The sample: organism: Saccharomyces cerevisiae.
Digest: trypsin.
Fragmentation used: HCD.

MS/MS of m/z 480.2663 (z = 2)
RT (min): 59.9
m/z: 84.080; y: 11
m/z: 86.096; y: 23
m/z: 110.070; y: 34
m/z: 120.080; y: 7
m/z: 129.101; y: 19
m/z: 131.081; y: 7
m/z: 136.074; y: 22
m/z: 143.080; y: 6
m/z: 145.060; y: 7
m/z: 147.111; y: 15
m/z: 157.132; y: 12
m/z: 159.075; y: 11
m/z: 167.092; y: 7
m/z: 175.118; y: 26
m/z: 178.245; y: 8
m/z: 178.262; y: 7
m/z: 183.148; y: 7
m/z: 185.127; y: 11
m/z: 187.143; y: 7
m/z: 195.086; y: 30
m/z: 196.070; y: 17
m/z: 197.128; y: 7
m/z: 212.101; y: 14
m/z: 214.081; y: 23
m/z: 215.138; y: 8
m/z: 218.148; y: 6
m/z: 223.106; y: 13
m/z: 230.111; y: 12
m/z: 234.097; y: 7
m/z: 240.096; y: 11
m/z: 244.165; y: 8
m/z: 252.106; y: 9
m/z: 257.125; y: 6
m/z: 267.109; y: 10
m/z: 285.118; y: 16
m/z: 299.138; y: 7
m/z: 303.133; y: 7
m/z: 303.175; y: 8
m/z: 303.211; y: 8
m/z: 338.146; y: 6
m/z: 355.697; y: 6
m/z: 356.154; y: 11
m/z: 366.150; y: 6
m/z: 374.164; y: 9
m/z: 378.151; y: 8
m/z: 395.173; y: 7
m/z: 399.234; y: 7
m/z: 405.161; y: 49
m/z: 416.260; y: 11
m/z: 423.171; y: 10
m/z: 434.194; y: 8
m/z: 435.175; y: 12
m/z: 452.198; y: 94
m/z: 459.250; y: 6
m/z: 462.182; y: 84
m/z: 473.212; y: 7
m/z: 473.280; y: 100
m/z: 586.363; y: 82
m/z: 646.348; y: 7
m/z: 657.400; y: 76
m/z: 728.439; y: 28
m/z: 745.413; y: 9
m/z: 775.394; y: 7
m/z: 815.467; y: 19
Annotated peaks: 175.118 y1, 303.175 y2, 416.260 y3, 473.280 y4, 586.363 y5, 657.400 y6, 728.439 y7, 815.467 y8, 145.060 b2, 374.164 b5, 399.234 y3-NH3, 214.081 b3-H2O, 285.118 b4-H2O, 356.154 b5-H2O, 212.101 int(SAA-H2O), 230.111 int(SAA), 86.096 imm. L/I
First choice: GSSAALGLQR, almost certain
Mods: none
Calculated mass: 958.5196 Da
Share of listed intensity explained: 41%
Measured neutral mass: 958.518 Da